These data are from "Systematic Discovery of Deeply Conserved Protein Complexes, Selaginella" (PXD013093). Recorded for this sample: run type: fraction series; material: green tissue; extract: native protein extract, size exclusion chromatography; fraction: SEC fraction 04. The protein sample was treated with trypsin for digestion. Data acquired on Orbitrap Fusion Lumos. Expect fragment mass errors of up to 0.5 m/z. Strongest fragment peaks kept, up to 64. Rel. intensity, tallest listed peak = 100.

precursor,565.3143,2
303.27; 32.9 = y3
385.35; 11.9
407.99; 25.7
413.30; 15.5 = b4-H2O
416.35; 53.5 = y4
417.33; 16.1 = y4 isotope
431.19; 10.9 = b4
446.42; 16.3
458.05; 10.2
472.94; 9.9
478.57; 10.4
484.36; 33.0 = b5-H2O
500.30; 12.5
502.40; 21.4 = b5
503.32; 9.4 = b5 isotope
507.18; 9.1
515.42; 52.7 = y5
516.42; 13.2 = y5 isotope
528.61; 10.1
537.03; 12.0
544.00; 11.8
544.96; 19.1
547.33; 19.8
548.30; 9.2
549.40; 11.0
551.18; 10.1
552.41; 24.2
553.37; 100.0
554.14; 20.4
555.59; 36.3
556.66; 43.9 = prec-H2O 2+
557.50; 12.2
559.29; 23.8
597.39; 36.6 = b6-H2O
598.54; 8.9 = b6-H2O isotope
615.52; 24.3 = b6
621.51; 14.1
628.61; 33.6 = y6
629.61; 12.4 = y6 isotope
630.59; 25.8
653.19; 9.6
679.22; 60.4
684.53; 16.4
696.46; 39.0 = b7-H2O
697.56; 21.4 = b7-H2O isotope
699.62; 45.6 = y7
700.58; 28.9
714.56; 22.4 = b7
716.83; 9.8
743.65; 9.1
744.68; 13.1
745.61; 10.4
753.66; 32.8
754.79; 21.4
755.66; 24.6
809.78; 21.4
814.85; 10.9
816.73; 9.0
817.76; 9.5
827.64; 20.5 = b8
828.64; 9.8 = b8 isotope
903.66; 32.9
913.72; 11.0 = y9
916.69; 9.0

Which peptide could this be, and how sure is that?
ESDVALVIGAR
Estimated probability: 99%